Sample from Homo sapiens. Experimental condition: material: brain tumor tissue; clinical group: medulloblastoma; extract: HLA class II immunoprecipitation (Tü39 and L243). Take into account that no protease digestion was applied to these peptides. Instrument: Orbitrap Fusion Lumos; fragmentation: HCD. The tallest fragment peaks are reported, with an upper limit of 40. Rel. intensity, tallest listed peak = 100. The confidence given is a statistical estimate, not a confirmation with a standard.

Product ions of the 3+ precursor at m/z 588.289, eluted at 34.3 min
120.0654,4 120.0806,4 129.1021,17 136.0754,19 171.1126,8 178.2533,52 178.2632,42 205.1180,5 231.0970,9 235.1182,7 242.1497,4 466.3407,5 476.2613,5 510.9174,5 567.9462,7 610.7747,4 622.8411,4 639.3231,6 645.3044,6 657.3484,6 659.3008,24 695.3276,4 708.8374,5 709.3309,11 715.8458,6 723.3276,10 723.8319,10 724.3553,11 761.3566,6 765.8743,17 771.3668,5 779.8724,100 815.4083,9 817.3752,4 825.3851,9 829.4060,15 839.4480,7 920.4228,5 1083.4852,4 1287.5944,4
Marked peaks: 136.0754 immonium Y, 171.1126 b2, 205.1180 y2, 235.1182 int. PH, 242.1497 b3, 476.2613 b5, 639.3231 b6, 715.8458 b13^2, 761.3566 y13^2, 779.8724 b14^2, 825.3851 y15^2, 829.4060 b15^2, 1287.5944 y11
ID: IGAPHYYEQTRGGQVS
Estimated confidence: 99%
PTMs: none
Molecular formula: C77H115N23O25
Calculated monoisotopic mass: 1761.8434 Da
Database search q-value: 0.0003
Neutral mass: 1761.845 Da
Order taken from the database: P4-H5, Y7-G13